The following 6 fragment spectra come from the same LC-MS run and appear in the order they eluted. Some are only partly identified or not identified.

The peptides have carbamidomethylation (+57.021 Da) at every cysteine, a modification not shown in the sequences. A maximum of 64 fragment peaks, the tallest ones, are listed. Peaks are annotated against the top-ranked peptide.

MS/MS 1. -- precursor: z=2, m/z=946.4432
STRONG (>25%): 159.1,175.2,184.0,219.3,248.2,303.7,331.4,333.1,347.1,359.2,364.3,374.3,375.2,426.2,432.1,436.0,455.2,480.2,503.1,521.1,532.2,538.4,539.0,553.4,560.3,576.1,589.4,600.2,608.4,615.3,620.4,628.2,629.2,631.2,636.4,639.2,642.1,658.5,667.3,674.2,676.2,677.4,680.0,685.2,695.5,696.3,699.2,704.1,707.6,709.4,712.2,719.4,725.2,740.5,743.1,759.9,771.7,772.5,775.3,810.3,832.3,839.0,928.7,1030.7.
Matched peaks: -
Likeliest peptide: not identified

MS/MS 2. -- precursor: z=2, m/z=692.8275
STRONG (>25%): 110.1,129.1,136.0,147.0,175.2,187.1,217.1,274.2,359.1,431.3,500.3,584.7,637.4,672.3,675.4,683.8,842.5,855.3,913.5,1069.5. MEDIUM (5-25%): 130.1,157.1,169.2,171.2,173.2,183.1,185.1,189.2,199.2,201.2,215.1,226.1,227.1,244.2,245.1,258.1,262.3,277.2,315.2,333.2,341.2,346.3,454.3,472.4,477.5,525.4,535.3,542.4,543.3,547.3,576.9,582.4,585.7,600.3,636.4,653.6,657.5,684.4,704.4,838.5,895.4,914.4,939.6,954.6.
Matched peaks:
175.2,y1
274.2,y2
500.3,y4
637.4,y5
855.3,y6
954.6,y7
1069.5,y8
535.3,y8²⁺
584.7,y9²⁺
217.1,b2
431.3,b4
157.1,y1-H2O
189.2,a2
683.8,p-H2O²⁺
110.1,immonium H
Likeliest peptide: TDVDVW(diox)HPEVR, high
Calculated mass: 1383.6419 Da; Backbone bonds with an ion: 8 of 10

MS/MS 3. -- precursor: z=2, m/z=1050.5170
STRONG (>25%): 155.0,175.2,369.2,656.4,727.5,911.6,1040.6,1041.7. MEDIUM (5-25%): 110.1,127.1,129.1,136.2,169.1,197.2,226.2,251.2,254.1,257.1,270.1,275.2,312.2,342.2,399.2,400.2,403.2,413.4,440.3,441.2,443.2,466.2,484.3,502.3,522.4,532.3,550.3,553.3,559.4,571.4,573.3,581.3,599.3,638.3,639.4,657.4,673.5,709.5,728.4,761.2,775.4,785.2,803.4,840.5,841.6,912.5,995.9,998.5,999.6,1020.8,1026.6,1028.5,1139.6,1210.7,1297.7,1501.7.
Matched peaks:
175.2,y1
403.2,y3
502.3,y4
559.4,y5
656.4,y6
727.5,y7
840.5,y8
911.6,y9
1040.6,y10
1139.6,y11
1210.7,y12
1297.7,y13
1501.7,y15
155.0,b2
254.1,b3
369.2,b4
599.3,b6
803.4,b8
639.4,y6-NH3
709.5,y7-H2O
466.2,b5-H2O
581.3,b6-H2O
638.3,b7-H2O
785.2,b8-H2O
127.1,a2
226.2,a3
571.4,a6
775.4,a8
484.3,b5 or y4-H2O
657.4,y6+i
728.4,y7+i
841.6,y8+i
912.5,y9+i
Likeliest peptide: GPVDN(deam)DGFSAVEAIAPGVIDR, very high
Calculated mass: 2099.0171 Da; Backbone bonds with an ion: 16 of 20

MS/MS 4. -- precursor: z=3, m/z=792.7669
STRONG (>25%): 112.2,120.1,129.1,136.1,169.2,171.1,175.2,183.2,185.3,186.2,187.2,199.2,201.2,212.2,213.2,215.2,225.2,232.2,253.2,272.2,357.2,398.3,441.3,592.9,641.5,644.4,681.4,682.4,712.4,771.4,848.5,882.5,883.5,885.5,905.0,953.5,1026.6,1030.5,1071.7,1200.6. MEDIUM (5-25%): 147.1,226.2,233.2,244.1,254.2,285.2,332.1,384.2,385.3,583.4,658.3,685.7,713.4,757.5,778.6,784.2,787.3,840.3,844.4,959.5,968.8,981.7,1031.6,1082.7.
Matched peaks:
175.2,y1
244.1,y4²⁺
1071.7,y9
592.9,y10²⁺
685.7,y12²⁺
848.5,y15²⁺
905.0,y16²⁺
1026.6,y18²⁺
212.2,b2
681.4,b6
778.6,b7
357.2,y3-NH3
644.4,b12-H2O²⁺
Likeliest peptide: (+26)-NALDKIPLDADLRDAIELAQR, moderate

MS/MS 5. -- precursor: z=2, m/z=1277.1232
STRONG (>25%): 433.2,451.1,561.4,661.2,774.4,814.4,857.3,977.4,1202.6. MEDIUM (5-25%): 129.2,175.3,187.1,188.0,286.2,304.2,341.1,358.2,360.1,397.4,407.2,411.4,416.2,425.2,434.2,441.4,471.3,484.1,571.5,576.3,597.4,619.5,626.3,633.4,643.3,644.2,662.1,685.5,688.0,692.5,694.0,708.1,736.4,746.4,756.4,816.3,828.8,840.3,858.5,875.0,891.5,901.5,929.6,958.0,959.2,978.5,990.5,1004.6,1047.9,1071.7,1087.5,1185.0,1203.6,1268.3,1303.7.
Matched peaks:
433.2,y3
561.4,y5
814.4,y8
977.4,y9
1202.6,y12
1303.7,y13
451.1,b3
661.2,b5
774.4,b6
1087.5,y11-H2O
644.2,b5-NH3
756.4,b6-H2O
1004.6,b8-H2O
633.4,a5
746.4,a6
286.2,y2-H2O or b2-H2O
304.2,y2 or b2
643.3,b5-H2O or y6-NH3
1268.3,p-H2O²⁺
662.1,b5+i
978.5,y9+i
1203.6,y12+i
Likeliest peptide: (ac)-FNM(ox)PIITFIDTPGAYPGVGAEER, moderate

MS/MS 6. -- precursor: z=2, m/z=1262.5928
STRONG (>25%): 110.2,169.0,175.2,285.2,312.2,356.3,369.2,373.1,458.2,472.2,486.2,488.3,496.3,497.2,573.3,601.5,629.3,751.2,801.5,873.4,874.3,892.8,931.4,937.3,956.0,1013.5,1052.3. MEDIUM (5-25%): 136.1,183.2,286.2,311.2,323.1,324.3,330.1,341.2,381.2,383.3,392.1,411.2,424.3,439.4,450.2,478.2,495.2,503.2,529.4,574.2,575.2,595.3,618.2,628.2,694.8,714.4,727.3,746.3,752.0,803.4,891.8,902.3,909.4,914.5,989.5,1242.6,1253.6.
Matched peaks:
175.2,y1
488.3,y4
601.5,y5
714.4,y6
801.5,y7
914.5,y8
1013.5,y9
1242.6,y11
956.0,y16²⁺
486.2,b4
751.2,b6
937.3,b7
1052.3,b8
458.2,a4
909.4,a7
356.3,y3-NH3 or b3-NH3
373.1,b3 or y3
1253.6,p-H2O²⁺
110.2,immonium H
Likeliest peptide: CDN(-nh3)LQHWDTENDVLSLLDVVR, very low; alternatively CDNLQ(-nh3)HWDTENDVLSLLDVVR, very low
The site of the modification is ambiguous.

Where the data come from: Sample source (organism): Salmonella phage SPN3US. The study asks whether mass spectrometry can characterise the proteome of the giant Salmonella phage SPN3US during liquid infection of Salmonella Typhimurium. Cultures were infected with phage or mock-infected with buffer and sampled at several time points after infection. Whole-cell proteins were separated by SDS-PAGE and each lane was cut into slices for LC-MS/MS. Recorded for this sample: material: cells; medium: M9CA medium with glucose. The enzyme used for digestion was trypsin. Tandem mass spectra were obtained on Orbitrap Fusion Lumos. MS2 resolution: low (0.5 m/z tolerance).